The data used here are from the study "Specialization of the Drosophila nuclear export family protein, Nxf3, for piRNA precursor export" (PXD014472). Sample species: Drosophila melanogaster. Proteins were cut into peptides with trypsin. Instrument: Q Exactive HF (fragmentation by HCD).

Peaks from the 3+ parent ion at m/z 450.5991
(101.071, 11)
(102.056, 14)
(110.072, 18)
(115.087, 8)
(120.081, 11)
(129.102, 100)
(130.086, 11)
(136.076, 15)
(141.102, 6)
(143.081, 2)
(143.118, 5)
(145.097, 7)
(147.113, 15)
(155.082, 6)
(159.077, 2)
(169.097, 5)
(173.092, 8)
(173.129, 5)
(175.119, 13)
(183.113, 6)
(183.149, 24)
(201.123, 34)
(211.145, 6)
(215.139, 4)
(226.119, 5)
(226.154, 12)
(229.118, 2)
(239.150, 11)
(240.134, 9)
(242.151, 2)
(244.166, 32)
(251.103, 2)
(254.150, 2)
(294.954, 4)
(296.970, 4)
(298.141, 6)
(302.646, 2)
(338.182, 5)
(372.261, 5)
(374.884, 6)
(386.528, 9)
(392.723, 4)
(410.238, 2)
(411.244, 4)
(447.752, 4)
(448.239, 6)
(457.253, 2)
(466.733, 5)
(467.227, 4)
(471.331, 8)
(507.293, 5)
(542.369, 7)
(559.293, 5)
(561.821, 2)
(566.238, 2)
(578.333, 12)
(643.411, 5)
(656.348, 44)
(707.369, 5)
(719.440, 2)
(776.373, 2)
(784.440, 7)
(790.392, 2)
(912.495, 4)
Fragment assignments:
m/z 147.113: y_1 +K
m/z 244.166: y_2 +P
m/z 372.261: y_3 +K
m/z 471.331: y_4 +V
m/z 542.369: y_5 +A
m/z 643.411: y_6 +T
m/z 410.238: b_4
m/z 507.293: b_5 +P
m/z 254.150: b_5 2+
m/z 578.333: b_6 +A
m/z 707.369: b_7 +E
m/z 129.102: y_1-H2O
m/z 130.086: y_1-NH3
m/z 226.154: y_2-H2O
m/z 101.071: Q immonium
m/z 102.056: E immonium
Peptide candidates:
1. (-17.03)-QGLKPAETAVKPK: 99%
Modifications: cyclisation to pyroglutamate on the N-terminus
Formula: C61H104N16O18
Error: +3.0 ppm
Intensity explained: 42%
Observed mass: 1348.775 Da
Probably co-isolated: DLPIQKPGQAQR (3+, m/z 450.92): y_1 175.119, b_2 229.118, y_5 559.293, y_6 656.348, y_7 784.440, y_8 912.495